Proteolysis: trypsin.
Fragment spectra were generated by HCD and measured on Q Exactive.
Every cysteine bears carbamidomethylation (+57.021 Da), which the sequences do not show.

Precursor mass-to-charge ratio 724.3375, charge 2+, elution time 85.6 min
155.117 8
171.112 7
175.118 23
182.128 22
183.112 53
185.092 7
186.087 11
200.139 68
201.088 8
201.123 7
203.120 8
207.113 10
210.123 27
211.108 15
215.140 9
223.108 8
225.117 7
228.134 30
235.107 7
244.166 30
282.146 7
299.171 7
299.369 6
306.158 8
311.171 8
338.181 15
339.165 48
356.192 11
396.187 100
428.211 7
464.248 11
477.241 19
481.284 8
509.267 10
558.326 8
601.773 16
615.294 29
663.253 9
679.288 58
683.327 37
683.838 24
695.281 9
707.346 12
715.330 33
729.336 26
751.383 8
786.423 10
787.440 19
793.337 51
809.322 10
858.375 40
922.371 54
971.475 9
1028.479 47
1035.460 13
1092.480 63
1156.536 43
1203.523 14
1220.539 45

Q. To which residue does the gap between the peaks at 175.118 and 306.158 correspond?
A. The two peaks differ by 131.040; this matches methionine (M), residue mass 131.040.

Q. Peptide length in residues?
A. Its length is 12 residues.

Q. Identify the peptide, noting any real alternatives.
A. QVQGLENPM[Oxidation]EMR (very likely); or QVQGLENPMEM[Oxidation]R (long shot)
Localization is not certain.

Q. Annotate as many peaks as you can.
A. 171.112 = int. GL, 175.118 = y1, 186.087 = int. QG, 200.139 = a2, 210.123 = b2-H2O, 211.108 = b2-NH3, 228.134 = b2, 299.171 = int. QGL, 306.158 = y2, 338.181 = b3-H2O, 339.165 = b3-NH3, 356.192 = b3, 396.187 = b4-NH3, 428.211 = int. QGLE, 509.267 = b5-NH3, 601.773 = y10-H2O(2+), 615.294 = y5-CH4SO, 679.288 = y5, 715.330 = precursor-H2O(2+), 729.336 = y6-CH4SO, 793.337 = y6, 858.375 = y7-CH4SO, 922.371 = y7, 1028.479 = y9-CH4SO, 1035.460 = y8, 1092.480 = y9, 1156.536 = y10-CH4SO, 1220.539 = y10